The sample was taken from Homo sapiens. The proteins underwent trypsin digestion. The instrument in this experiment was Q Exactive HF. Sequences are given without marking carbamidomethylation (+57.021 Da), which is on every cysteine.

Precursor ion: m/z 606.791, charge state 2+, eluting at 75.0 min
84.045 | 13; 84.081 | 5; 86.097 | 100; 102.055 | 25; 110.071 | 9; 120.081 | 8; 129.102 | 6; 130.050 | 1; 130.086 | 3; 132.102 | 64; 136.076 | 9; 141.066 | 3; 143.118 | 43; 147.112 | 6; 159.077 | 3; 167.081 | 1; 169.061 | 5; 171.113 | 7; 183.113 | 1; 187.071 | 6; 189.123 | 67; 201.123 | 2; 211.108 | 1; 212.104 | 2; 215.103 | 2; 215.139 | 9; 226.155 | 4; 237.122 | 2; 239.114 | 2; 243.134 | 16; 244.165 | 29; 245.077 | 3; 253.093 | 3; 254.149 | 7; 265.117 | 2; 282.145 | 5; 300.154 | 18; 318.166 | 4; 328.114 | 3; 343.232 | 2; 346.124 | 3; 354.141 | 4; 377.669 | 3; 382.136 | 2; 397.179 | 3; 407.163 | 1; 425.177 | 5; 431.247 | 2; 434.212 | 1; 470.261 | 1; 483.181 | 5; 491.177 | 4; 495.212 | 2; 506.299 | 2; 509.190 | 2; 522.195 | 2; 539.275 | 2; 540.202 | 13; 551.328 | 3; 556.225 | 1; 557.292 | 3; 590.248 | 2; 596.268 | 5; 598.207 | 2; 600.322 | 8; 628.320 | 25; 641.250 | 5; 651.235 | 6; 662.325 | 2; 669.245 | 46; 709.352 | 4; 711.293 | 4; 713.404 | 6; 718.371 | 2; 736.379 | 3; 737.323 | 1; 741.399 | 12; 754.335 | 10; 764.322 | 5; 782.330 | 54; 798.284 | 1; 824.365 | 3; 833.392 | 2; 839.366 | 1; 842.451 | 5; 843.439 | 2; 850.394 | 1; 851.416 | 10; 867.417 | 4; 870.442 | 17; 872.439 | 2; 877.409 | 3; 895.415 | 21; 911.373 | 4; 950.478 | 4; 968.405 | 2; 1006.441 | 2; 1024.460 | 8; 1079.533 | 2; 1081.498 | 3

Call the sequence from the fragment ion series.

Given a precursor m/z of 606.791 and a charge of 2+, the neutral mass equals 1211.567 Da.

Starting from water plus a proton (19.018), the y series reads from the C-terminus:
y1 132.102: +113.084 = L/I
y2 189.123: +57.021 = G
y3 318.166: +129.043 = E
y4 431.247: +113.081 = L/I
Last y ion to whole peptide (MH+): 781.33 = an unresolved gap

With a proton (1.007) as the starting point, the b ladder from the N-terminus reads:
b(n) 187.071: +186.064 = a gap that may be W, or A + D, or E + G (this step gives no order)
b(n) 425.177: +238.106 = a gap that may be H + T (this step gives no order)
b(n) 540.202: +115.025 = D
b(n) 669.245: +129.043 = E
b(n) 782.330: +113.085 = L/I
b(n) 895.415: +113.085 = L/I
b(n) 1024.460: +129.045 = E
The last b ion falls 170.10 short of MH+ minus water, which corresponds to a gap that may be A + V, or G + L/I (this step gives no order)

Together the steps give <186.064><238.106>DELLEGL, with each open stretch written as its mass. Each L may be isoleucine.

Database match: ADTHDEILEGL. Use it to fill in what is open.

AD accounts for the 186.064 gap (calc. 186.064).
TH accounts for the 238.106 gap (calc. 238.107).
The peptide's calculated mass is 1211.567 Da.

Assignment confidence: 0.99
Annotated peaks: E-H2O immonium at 84.045, L/I immonium at 86.097, E immonium at 102.055, H immonium at 110.071, y1 at 132.102, a2 at 159.077, b2-H2O at 169.061, y2-H2O at 171.113, b2 at 187.071, y2 at 189.123, int EI-CO at 215.139, int TH at 239.114, int EI at 243.134, int DE at 245.077, int HD at 253.093, y3-H2O at 300.154, y3 at 318.166, int DTH at 354.141, int HDE at 382.136, b4-H2O at 407.163, b4 at 425.177, y4 at 431.247, int THDE at 483.181, b5-H2O at 522.195, b5 at 540.202, a6 at 641.250, b6-H2O at 651.235, b6 at 669.245, a7 at 754.335, b7-H2O at 764.322, b7 at 782.330, a8 at 867.417, b8-H2O at 877.409, b8 at 895.415, b9-H2O at 1006.441, b9 at 1024.460